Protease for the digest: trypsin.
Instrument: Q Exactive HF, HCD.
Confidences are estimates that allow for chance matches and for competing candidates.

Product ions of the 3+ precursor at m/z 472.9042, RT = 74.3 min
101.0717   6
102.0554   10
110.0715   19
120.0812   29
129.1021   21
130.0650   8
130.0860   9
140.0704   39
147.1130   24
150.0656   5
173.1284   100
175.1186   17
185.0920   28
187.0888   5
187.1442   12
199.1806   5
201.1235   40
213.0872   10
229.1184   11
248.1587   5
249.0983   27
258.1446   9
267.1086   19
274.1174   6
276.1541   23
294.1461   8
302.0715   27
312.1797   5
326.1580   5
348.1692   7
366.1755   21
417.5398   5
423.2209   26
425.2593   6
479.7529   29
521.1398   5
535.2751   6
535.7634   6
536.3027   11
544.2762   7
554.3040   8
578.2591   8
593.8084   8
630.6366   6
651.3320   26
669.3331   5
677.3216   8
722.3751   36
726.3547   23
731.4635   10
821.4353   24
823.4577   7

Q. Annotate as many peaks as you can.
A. y1 = 147.11 | y2 = 276.15 | y3 = 423.22 | y4 = 536.30 | y5 = 651.33 | y6 = 722.38 | y7 = 821.44 | y8++ = 479.75 | y9++ = 544.28 | y10++ = 593.81 | b6++ = 348.17 | y1-H2O = 129.10 | y1-NH3 = 130.09 | y2-H2O = 258.14 | y9-H2O++ = 535.28 | y9-NH3++ = 535.76 | b2-H2O = 213.09 | b5-H2O = 578.26 | b6-H2O = 677.32 | a1 = 102.06 | internal TV-CO = 173.13 | internal TV = 201.12 | internal VE = 229.12 | internal EH-H2O = 249.10 | internal EH = 267.11 | internal VEH = 366.18 | imm. H = 110.07 | imm. F = 120.08

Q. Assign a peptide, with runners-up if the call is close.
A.
1. ETVEHVADLFEK (0.99)

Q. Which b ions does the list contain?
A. b6.

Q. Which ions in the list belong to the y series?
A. y1, y2, y3, y4, y5, y6, y7, y8, y9 and y10.

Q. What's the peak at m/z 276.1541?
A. At m/z 276.1541: y2, corresponding to the last 2 residues (EK), charge 1+.

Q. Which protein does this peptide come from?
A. Isoleucine--tRNA ligase (ileS, A0A3Q8CCH4, Liquorilactobacillus hordei), residues 480 to 491.